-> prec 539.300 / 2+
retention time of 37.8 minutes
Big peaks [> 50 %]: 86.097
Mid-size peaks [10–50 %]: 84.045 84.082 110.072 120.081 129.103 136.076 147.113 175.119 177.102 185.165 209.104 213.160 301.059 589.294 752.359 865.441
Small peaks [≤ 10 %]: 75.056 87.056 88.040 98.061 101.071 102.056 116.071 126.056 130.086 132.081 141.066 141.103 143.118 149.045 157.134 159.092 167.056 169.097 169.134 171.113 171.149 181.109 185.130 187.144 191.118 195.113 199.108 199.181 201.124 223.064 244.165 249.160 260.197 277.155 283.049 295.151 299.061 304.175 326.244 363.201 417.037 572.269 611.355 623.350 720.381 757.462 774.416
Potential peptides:
1. LVLYPETSR: confident, 99%
Mods: none
Formula: C49H80N12O15
Matched intensity: 52%
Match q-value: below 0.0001
Protein's organism: Homo sapiens
Observed mass: 1076.585 Da
Order not shown by the fragments: L1-V2, P5-E6, T7-S8
Annotation:
  84.045 E-H2O immonium
  86.097 L/I immonium
  102.056 E immonium
  136.076 Y immonium
  175.119 y1
  185.165 a2
  213.160 b2
  249.160 int. LY-CO
  277.155 int. LY
  295.151 y5^2
  326.244 b3
  363.201 y3
  572.269 y5-NH3
  589.294 y5
  752.359 y6
  865.441 y7

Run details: The sample derives from Homo sapiens. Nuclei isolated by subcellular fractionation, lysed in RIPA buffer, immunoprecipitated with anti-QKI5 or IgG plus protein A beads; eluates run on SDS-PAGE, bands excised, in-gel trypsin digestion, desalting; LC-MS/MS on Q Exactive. Sample conditions: strain: THP-1; material: nuclear lysate; treatment: anti-QKI5 immunoprecipitation. The proteins were cleaved with trypsin. Instrument: Q Exactive; fragmentation: HCD.